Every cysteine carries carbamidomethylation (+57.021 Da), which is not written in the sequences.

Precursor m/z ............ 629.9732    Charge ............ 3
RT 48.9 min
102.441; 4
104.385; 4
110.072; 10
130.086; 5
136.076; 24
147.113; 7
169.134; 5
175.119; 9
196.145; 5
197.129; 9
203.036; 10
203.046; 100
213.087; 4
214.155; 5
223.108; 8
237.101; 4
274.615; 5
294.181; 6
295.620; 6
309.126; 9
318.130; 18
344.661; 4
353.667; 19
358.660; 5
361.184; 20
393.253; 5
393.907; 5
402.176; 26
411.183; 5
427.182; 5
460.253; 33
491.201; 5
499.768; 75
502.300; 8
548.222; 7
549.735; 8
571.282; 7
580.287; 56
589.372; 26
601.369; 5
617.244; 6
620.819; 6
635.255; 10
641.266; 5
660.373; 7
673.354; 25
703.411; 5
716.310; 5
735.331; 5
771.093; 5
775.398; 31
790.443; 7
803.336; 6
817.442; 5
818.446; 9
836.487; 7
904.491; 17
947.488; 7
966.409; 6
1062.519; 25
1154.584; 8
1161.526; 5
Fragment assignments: {"y1": 147.113, "y2": 294.181, "y3": 393.253, "y3 2+": 197.129, "y5": 589.372, "y6": 703.411, "y7": 790.443, "y8": 904.491, "y10": 1154.584, "b4": 491.201, "b5": 548.222, "b5 2+": 274.615, "b6": 635.255, "b6 2+": 318.130, "b8 2+": 411.183, "b10 2+": 549.735, "y1-NH3": 130.086, "b4-H2O 2+": 237.101, "b6-H2O": 617.244, "b6-H2O 2+": 309.126, "b7-H2O": 716.310, "b7-H2O 2+": 358.660, "b8-H2O": 803.336, "b8-H2O 2+": 402.176, "b9-H2O": 966.409, "b12-H2O 2+": 641.266, "imm. H": 110.072, "imm. Y": 136.076}
Plausible peptides:
1) HSQ(deam)HGSVSYNSNPVVFK: near certain
Mods: deamidation on Q3; Precursor mass error: +3.5 ppm; Cleavages seen: 12 of 16

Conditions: Sampled organism(s): Homo sapiens. Recorded for this sample: material: saliva; clinical group: healthy. Proteolysis was carried out with trypsin. Method used for fragmentation: HCD.